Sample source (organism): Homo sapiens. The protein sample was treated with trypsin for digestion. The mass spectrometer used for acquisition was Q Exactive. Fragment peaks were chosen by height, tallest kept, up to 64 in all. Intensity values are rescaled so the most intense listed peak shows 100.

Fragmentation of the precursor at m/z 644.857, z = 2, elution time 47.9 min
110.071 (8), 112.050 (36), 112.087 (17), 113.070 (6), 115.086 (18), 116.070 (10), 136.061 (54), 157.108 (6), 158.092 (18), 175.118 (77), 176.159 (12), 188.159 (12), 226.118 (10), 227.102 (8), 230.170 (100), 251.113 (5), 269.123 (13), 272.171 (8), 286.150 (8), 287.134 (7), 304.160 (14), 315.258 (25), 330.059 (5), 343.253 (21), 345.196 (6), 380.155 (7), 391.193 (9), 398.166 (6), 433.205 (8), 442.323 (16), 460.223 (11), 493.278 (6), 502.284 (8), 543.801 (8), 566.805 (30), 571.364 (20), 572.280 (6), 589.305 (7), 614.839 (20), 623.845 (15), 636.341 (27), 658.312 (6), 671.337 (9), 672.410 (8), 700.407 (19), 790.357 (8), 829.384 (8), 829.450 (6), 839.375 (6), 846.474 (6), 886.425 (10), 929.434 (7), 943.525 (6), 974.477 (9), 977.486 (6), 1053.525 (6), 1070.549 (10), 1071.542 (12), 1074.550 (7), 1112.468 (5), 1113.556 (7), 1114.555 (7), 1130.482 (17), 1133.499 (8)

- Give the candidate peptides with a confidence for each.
  [+229.1629]-IVEEERER, 0.99

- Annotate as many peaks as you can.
  175.12 [y1], 304.16 [y2], 589.31 [y4], 343.25 [b1], 442.32 [b2], 571.36 [b3], 700.41 [b4], 829.45 [b5], 493.28 [b6^2], 157.11 [y1-18], 158.09 [y1-17], 286.15 [y2-18], 287.13 [y2-17], 572.28 [y4-17], 829.38 [y6-18], 929.43 [y7-17], 315.26 [a1], 672.41 [a4], 636.34 [prec-17^2], 112.09 [imm. R-17], 230.17 [tag ion]

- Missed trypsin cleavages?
  The missed-cleavage count is 1, with no cut after R6.